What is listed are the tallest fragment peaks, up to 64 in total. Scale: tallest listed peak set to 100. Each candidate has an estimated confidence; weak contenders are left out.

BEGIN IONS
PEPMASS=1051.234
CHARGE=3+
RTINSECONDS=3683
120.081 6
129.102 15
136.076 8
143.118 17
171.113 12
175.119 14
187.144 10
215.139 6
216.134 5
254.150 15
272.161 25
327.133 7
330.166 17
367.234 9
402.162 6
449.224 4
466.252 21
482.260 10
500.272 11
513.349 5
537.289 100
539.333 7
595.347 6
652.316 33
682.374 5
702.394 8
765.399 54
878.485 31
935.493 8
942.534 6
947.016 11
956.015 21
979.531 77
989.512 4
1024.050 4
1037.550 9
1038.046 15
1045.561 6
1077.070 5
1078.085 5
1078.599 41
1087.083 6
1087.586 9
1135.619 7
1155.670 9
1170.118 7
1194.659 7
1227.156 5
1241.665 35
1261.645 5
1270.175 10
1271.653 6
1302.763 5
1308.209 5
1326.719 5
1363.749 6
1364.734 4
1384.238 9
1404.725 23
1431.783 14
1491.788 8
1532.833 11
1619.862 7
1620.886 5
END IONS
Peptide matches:
  GITIDISLWKFETTKYYITIIDAPGHR, 0.99
Formula: C148H227N35O41
Backbone bonds with an ion: 14 of 26
Source protein: Elongation factor 1-alpha 2 (EEF1A2, Q05639)
Order not shown by the fragments: G1-I2, S7-L8, K10-I18, P24-H26
Ion assignments: 120.081 -> imm(F) | 136.076 -> imm(Y) | 143.118 -> a2 | 171.113 -> b2 | 175.119 -> y1 | 187.144 -> internal IT-CO | 215.139 -> internal IT | 254.150 -> b3-H2O | 272.161 -> b3 | 327.133 -> internal YY | 330.166 -> internal TID | 367.234 -> b4-H2O | 449.224 -> y4-NH3 | 466.252 -> y4 | 482.260 -> b5-H2O | 500.272 -> b5 | 537.289 -> y5 | 595.347 -> b6-H2O | 652.316 -> y6 | 682.374 -> b7-H2O | 765.399 -> y7 | 878.485 -> y8 | 979.531 -> y9 | 1045.561 -> precursor-NH3 3+ | 1077.070 -> y18 2+ | 1078.085 -> b18-H2O 2+ | 1087.083 -> b18 2+ | 1087.586 -> b18 2+ 13C | 1170.118 -> y19 2+ | 1261.645 -> y21-NH3 2+ | 1270.175 -> y21 2+ | 1308.209 -> b22 2+ | 1326.719 -> y22 2+ | 1384.238 -> y23 2+

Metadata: The sample under study is from Homo sapiens. Proteins were proteolysed with trypsin. Precursor fragmentation: HCD.